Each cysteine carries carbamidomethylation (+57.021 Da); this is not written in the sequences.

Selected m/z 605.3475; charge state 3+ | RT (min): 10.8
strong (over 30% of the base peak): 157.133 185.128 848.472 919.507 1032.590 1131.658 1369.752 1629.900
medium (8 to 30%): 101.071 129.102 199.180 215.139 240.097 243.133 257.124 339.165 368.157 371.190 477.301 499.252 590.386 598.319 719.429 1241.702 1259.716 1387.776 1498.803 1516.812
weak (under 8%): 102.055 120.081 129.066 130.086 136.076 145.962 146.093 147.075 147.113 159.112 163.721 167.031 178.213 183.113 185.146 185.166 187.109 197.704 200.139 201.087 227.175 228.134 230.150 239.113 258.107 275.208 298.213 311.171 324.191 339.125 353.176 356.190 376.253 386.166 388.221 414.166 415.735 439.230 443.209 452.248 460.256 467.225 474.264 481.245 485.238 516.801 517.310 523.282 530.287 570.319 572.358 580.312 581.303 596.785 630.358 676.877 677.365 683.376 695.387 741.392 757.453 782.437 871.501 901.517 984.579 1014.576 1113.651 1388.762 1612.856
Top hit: AILEQQVLAEELTTKK
Match confidence: very high, 99%
Modified residues: none
Formula: C80H140N20O27
Monoisotopic mass: 1813.0197 Da
Matched intensity: 84%
Cleavages seen: 14 of 15
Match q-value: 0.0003
Explained peaks: 157.13: a2, 1032.59: y9, 919.51: y8, 1369.75: y12-H2O, 1131.66: y10, 1629.90: y14, 185.13: b2, 848.47: y7, 1387.78: y12, 1259.72: y11, 1516.81: y13, 1498.80: y13-H2O, 499.25: int. LEQQ, 368.16: int. EQQ-H2O, 243.13: int. LE, 1241.70: y11-H2O, 719.43: y6, 240.10: int. EQ-H2O, 590.39: y5, 215.14: int. LT, 257.12: int. QQ, 199.18: int. IL-CO, 477.30: y4, 371.19: int. LEQ, 129.10: y1-H2O, 101.07: imm. Q, 386.17: int. EQQ, 376.25: y3, 227.18: int. IL, 1612.86: y14-NH3, 147.11: y1, 298.21: b3, 683.38: b6, 782.44: b7, 275.21: y2, 1014.58: y9-H2O, 230.15: y4-H2O^2+, 460.26: y8^2+, 258.11: int. EQ, 516.80: y9^2+, 102.06: imm. E, 201.09: int. AE, 200.14: int. QV-CO, 1113.65: y10-H2O, 228.13: int. QV, 356.19: int. QQV, 130.09: y1-NH3, 630.36: y11^2+, 415.74: y7-H2O^2+, 443.21: int. LAEE

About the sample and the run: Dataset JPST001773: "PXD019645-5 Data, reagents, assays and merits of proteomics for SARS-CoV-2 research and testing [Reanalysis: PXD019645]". enzyme=trypsin. The instrument used was Orbitrap Fusion Lumos.